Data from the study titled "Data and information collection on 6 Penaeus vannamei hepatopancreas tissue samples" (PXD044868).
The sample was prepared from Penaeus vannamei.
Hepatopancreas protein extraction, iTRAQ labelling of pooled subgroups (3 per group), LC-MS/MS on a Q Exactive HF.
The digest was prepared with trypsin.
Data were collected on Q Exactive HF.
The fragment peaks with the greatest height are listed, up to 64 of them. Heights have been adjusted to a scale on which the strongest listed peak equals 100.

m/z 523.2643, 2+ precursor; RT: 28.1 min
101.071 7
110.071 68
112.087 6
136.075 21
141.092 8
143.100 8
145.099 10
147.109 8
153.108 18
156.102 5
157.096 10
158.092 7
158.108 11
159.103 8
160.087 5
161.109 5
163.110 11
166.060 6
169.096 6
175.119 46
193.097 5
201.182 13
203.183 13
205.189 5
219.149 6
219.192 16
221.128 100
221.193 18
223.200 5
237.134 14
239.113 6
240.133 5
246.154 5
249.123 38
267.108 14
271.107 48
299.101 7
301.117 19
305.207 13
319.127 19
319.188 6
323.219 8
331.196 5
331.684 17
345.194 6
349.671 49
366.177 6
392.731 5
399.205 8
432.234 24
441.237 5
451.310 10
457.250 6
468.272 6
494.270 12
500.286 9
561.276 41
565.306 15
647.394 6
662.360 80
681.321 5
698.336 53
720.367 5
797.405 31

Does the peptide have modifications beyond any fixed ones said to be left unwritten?
None.

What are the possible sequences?
TFVHEWAR, probability 99%

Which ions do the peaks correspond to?
175.12: y1
246.15: y2
432.23: y3
561.28: y4
698.34: y5
349.67: y5(2+)
797.41: y6
399.21: y6(2+)
249.12: b2
158.09: y1-NH3
221.13: a2
237.13: int(VH)
239.11: int(HE-CO)
267.11: int(HE)
366.18: int(VHE)
110.07: imm(H)
112.09: imm(R-NH3)

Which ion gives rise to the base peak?
For m/z 221.128, the assignment is a2: the first 2 residues (TF), charge 1+, minus CO.

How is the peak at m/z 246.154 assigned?
Peak m/z 246.154 -> y2: the last 2 residues (AR), charge 1+.

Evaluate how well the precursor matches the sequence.
Theoretical m/z 523.2643; mass error -0.1 ppm.